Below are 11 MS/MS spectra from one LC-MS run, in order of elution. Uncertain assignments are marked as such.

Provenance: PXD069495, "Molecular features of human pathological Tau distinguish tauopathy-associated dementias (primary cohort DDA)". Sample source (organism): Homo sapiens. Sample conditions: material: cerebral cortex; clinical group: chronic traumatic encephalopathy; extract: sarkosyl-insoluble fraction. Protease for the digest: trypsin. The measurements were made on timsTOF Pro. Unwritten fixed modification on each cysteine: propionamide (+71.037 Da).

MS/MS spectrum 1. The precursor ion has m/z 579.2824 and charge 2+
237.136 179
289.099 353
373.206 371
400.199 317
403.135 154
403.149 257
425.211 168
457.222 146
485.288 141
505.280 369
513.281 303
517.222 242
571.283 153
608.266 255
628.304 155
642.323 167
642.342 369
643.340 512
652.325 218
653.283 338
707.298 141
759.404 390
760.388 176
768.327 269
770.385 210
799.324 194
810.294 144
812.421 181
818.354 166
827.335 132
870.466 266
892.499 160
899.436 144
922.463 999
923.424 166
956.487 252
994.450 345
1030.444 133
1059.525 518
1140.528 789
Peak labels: nothing assigned
Peptide: no peptide assigned

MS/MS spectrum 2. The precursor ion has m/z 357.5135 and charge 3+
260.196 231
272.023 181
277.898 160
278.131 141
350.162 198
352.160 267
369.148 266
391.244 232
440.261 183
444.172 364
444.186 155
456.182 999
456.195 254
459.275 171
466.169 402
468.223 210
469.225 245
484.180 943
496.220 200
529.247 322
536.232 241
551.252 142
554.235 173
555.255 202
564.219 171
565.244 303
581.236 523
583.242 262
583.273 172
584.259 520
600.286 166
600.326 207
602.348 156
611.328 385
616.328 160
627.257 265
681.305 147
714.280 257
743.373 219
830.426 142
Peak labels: nothing assigned
Peptide: unidentified

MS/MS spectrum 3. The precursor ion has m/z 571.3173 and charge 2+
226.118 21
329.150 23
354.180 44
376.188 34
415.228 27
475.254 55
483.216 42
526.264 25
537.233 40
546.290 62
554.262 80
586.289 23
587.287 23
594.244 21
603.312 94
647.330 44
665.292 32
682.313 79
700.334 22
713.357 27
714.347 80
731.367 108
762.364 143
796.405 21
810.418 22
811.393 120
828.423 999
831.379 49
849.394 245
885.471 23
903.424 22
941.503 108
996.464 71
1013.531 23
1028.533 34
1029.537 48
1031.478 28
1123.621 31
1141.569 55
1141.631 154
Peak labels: nothing assigned
Peptide: no confident match

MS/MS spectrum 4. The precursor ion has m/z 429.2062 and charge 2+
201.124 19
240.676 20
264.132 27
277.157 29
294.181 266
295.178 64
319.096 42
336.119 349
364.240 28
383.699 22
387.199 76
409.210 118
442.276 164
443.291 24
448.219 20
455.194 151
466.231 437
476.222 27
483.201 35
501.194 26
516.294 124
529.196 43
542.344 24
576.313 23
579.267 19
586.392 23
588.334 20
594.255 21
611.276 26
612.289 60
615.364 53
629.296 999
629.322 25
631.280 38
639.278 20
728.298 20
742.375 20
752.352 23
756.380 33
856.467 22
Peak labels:
294.181	y2
409.210	y3
466.231	y4
629.296	y5
742.375	y6
277.157	y2-NH3
448.219	y4-H2O
611.276	y5-H2O
201.124	a2
336.119	internal YGD
Peptide: DLYGDFK (confidence 95%)
Matched intensity: 64%; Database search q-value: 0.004; From protein: Neuronal membrane glycoprotein M6-a (GPM6A, P51674); Organism: Homo sapiens; Order taken from the database: F6-K7

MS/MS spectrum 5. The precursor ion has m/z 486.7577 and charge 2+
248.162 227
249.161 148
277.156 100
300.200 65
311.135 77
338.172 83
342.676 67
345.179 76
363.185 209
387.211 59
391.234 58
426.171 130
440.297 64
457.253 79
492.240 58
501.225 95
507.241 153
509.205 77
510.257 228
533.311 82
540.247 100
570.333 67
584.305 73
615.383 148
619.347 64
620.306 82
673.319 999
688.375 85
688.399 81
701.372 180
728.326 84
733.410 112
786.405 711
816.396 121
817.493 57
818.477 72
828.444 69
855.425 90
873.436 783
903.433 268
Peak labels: nothing assigned
Peptide: none found

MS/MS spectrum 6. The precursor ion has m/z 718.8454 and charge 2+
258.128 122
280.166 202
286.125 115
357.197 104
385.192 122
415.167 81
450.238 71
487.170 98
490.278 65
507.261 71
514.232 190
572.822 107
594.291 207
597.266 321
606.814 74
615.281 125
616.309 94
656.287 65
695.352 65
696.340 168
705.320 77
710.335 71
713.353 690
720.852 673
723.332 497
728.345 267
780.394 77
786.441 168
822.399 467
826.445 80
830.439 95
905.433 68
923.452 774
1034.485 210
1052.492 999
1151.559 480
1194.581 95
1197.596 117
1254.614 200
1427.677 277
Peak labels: nothing assigned
Peptide: unidentified

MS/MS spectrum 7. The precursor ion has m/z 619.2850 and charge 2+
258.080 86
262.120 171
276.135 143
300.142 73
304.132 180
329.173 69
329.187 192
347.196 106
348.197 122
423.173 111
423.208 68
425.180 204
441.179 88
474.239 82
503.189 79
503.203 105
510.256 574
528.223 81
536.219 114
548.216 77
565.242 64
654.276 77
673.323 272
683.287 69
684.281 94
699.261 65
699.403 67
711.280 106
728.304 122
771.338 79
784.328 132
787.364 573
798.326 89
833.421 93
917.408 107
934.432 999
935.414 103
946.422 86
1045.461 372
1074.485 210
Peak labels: nothing assigned
Peptide: none found

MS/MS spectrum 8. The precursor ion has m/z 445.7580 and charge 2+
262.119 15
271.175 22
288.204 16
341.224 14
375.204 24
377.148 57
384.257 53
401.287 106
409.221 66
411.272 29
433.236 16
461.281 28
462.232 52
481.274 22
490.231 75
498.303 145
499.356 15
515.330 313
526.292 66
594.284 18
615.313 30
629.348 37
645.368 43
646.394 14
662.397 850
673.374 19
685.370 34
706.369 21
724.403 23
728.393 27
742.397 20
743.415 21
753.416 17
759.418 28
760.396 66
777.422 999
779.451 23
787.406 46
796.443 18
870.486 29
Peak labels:
288.204	y2
401.287	y3
515.330	y4
662.397	y5
777.422	y6
490.231	b4
271.175	y2-NH3
384.257	y3-NH3
498.303	y4-NH3
645.368	y5-NH3
759.418	y6-H2O
760.396	y6-NH3
462.232	a4
262.119	internal FN
375.204	internal FNL
377.148	internal DFN
Peptide: LDFNLIR (confidence 95%)
Matched intensity: 81%; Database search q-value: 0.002; From protein: Bifunctional purine biosynthesis protein ATIC (ATIC, P31939); Organism: Homo sapiens; Order taken from the database: I6-R7

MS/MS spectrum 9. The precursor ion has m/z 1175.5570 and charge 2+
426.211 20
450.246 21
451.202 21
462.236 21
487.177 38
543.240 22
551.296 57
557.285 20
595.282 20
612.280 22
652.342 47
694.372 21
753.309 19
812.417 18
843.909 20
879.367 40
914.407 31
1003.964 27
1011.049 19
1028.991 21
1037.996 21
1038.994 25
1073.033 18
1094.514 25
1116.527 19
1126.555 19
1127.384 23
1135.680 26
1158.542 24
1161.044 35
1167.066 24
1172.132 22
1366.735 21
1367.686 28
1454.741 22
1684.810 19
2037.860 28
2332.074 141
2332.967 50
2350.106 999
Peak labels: nothing assigned
Peptide: unassigned

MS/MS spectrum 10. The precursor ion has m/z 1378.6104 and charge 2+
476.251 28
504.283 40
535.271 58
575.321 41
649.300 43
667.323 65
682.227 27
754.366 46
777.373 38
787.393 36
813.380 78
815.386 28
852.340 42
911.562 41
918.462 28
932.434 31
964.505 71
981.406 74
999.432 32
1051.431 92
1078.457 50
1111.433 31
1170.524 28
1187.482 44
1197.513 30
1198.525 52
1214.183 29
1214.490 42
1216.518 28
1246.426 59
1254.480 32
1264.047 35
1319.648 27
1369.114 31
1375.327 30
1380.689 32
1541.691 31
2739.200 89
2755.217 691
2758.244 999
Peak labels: nothing assigned
Peptide: unassigned

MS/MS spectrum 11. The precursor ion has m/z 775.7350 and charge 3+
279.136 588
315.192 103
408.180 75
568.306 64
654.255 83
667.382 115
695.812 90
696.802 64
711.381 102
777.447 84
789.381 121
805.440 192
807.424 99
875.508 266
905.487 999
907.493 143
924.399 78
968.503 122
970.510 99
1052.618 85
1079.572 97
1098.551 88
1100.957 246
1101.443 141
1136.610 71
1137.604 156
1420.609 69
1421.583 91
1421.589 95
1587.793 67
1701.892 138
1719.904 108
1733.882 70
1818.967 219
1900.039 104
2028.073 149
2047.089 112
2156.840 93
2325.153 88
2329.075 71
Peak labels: nothing assigned
Peptide: no confident match